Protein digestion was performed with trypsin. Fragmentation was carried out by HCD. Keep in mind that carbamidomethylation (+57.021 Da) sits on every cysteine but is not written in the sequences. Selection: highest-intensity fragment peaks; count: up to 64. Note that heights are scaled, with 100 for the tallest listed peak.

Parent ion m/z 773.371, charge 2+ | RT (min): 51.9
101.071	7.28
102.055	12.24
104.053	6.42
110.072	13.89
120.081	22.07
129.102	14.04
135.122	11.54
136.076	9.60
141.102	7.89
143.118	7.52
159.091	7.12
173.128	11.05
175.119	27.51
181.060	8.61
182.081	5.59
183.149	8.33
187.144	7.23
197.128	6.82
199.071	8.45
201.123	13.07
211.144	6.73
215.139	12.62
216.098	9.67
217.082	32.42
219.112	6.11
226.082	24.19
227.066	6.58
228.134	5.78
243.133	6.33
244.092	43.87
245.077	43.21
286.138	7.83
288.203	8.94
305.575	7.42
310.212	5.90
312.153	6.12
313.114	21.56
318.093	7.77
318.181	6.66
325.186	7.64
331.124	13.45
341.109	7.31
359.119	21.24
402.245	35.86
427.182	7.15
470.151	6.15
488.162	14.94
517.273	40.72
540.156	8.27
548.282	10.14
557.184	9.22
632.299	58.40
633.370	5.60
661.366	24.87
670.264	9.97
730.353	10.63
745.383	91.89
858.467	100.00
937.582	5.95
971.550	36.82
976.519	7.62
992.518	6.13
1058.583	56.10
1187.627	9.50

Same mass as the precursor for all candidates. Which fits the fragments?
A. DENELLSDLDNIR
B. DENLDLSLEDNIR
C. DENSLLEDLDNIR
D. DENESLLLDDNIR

Option D, DENESLLLDDNIR. Tally of matched b and y ions: 10 for A, 7 for B, 8 for C and 13 for D.

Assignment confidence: 0.99
Matched peaks:
175.119	y1
288.203	y2
402.245	y3
517.273	y4
632.299	y5
745.383	y6
858.467	y7
971.550	y8
1058.583	y9
1187.627	y10
245.077	b2
359.119	b3
488.162	b4
227.066	b2-18
341.109	b3-18
470.151	b4-18
557.184	b5-18
670.264	b6-18
217.082	a2
331.124	a3
173.128	SL-28 internal
201.123	SL internal
216.098	EN-28 internal
226.082	EN-18 internal
228.134	NI internal
244.092	EN internal
102.055	imm. E